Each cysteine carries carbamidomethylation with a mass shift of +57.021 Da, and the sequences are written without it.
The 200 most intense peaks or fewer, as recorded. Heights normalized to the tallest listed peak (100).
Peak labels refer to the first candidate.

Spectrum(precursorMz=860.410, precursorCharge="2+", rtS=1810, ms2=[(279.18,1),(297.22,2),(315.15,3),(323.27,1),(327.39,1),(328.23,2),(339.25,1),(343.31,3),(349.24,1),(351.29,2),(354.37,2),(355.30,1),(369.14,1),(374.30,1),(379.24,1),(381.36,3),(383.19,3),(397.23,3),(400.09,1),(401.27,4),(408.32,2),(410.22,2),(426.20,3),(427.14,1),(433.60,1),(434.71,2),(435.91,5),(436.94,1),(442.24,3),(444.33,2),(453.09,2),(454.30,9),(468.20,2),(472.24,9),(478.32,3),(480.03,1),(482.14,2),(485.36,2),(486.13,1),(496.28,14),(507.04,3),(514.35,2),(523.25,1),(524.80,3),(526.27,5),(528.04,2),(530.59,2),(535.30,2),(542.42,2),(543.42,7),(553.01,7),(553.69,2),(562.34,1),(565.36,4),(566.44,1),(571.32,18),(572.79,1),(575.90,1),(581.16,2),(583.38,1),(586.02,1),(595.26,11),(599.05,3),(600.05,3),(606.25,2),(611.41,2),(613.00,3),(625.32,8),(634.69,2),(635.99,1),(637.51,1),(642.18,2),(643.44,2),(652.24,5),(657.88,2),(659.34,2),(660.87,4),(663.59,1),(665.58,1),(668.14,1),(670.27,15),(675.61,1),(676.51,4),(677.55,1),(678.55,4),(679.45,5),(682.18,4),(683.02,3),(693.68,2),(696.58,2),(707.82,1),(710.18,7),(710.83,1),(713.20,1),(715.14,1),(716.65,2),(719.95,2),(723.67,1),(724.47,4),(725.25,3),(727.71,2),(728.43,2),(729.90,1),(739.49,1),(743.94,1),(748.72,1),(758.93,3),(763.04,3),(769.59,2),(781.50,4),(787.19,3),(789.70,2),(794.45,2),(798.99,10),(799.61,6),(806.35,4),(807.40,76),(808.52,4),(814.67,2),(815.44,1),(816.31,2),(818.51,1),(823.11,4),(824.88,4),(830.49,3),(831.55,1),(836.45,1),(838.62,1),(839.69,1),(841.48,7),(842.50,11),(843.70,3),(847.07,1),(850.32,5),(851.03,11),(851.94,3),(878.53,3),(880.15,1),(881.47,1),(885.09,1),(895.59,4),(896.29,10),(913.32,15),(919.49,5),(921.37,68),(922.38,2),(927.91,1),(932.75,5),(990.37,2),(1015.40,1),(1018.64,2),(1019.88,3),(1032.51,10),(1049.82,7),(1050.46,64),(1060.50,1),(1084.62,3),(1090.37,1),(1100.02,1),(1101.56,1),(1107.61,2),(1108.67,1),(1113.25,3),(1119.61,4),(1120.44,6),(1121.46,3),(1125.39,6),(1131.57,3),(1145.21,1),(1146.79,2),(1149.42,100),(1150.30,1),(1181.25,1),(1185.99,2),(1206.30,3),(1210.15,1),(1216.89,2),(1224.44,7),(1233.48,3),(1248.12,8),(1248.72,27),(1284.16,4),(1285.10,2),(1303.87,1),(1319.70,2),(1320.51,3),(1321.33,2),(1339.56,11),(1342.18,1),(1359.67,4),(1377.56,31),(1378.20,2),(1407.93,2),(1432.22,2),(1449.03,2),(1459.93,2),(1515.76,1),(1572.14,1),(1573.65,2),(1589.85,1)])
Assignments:
ion	m/z
y3 +SFK	381.36
y4 +D	496.28
y5 +V	595.26
y6 +D	710.18
y7 +P	807.40
y8 +N	921.37
y9 +E	1050.46
y10 +V	1149.42
y11 +V	1248.72
y12 +E	1377.56
b5	472.24
b6 +V	571.32
b7 +V	670.27
b9 +EN	913.32
b11 +PD	1125.39
b12 +V	1224.44
b13 +D	1339.56
b15 +SF	1573.65
y9-H2O	1032.51
y10-H2O	1131.57
y12-H2O	1359.67
b5-H2O	454.30
b7-H2O	652.24
b9-NH3	896.29
a4	315.15
precursor-H2O^2	851.03
y7 13C	808.52
y8 13C	922.38
y10 13C	1150.30
Proposed peptide: AN[Deamidated]GVEVVENPDVDSFK (95%)
Modified residues: deamidation on N2; Chemical formula: C74H114N18O29; Calculated monoisotopic mass: 1718.7999 Da; Matched intensity: 57%; Bonds covered: 11 of 15; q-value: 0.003; Residues the ladder does not order: A1-V4, S14-F15

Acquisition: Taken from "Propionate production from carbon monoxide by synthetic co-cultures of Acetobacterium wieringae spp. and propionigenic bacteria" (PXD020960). The study covers Acetobacterium wieringae and Anaerotignum neopropionicum DSM 3847. Cell pellets lysed in SDS buffer with sonication; 60 µg protein run shortly on SDS-PAGE, lane cut into four slices, reduced, alkylated, in-gel trypsin digested, C18 cleanup; nanoLC C18 reversed phase, LTQ-Orbitrap XL positive mode, data-dependent CID MS/MS, label-free quantitation. Conditions of this sample: strain: Acetobacterium wieringae strain JM + Anaerotignum neopropionicum DSM 3847; material: cell pellet; treatment: carbon monoxide with 20 mM acetate; medium: basal medium with 1 mM formate, 0.1 g/L yeast extract, 20 mM acetate, CO/N2/CO2 (50:30:20) headspace; time: day 15; extract: SDS lysate, in-gel trypsin digest; fraction: gel slice 3. Proteins were proteolysed with trypsin. Tandem mass spectra were obtained by CID. Fragment tolerance: 0.5 m/z.